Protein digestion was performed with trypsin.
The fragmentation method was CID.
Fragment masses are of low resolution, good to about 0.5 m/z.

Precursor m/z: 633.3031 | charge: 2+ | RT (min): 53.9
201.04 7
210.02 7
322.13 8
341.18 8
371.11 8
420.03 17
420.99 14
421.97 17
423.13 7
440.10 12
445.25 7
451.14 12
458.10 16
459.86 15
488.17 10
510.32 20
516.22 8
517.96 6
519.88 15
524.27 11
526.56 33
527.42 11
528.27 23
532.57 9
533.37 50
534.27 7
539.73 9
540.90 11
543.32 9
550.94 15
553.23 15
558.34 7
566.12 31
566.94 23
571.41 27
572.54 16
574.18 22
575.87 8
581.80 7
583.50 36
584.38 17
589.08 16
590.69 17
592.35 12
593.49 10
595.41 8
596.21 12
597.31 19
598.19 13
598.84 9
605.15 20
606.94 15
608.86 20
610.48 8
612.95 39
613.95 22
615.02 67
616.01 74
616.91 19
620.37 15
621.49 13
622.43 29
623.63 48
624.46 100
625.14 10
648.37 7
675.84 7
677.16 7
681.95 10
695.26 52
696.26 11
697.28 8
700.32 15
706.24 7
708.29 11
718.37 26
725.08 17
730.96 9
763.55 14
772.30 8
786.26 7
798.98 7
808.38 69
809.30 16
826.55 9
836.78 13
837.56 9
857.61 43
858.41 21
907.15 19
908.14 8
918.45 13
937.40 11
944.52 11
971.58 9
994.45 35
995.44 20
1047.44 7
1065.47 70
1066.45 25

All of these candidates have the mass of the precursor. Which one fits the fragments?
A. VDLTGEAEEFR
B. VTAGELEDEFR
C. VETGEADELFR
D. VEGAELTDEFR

Option B. Matches among the b and y ions: 7 for A, 15 for B, 5 for C and 7 for D.

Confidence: 99%
Assignments:
- 322.13: y2
- 451.14: y3
- 566.12: y4
- 695.26: y5
- 808.38: y6
- 937.40: y7
- 994.45: y8
- 1065.47: y9
- 533.37: y9++
- 201.04: b2
- 700.32: b7
- 1047.44: y9-H2O
- 624.46: parent-H2O++
- 696.26: y5 13C
- 809.30: y6 13C
- 995.44: y8 13C
- 1066.45: y9 13C